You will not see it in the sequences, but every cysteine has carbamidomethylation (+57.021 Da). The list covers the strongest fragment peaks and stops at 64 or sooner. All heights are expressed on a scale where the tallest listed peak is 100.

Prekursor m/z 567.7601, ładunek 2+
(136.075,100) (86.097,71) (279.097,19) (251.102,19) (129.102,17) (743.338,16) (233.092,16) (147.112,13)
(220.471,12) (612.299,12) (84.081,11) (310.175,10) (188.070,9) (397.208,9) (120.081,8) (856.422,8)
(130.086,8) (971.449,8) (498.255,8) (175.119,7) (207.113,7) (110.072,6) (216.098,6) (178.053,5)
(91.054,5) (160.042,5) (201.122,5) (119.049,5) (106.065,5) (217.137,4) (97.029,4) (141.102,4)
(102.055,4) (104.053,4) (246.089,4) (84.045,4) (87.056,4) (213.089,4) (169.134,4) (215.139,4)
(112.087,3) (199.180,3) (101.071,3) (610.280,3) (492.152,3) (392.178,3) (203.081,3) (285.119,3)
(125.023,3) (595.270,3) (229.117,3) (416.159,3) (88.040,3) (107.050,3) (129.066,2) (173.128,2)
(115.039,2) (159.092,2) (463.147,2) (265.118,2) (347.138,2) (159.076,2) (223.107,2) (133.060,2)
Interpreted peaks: 147.112 -> y1 +K | 310.175 -> y2 +Y | 397.208 -> y3 +S | 498.255 -> y4 +T | 612.299 -> y5 +N | 743.338 -> y6 +M | 856.422 -> y7 +I | 971.449 -> y8 +D | 279.097 -> b2 +YD | 392.178 -> b3 +I | 129.102 -> y1-H2O | 130.086 -> y1-NH3 | 595.270 -> y5-NH3 | 251.102 -> a2 | 201.122 -> internal DI-CO | 216.098 -> internal NT | 229.117 -> internal DI | 246.089 -> internal MN | 347.138 -> internal MNT | 84.081 -> immonium K-NH3 | 86.097 -> immonium L/I | 87.056 -> immonium N | 88.040 -> immonium D | 104.053 -> immonium M | 136.075 -> immonium Y
Top candidate: YDIMNTSYK
Estimated probability: 99%
Close rivals: n/a
Molecular formula: C50H75N11O17S | Theoretical neutral mass: 1133.5063 Da | Explained intensity: 68% | Bonds covered: 8 of 8 | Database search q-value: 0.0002 | Taxon: Plasmodium falciparum | Order taken from the database: none

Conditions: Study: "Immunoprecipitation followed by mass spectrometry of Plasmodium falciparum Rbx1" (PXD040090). The material is from Plasmodium falciparum 3D7. Sample details: treatment: Myc-Trap immunoprecipitation; extract: anti-Myc immunoprecipitate eluate. The proteins underwent trypsin digestion. MS instrument: Q Exactive HF | fragmentation: HCD.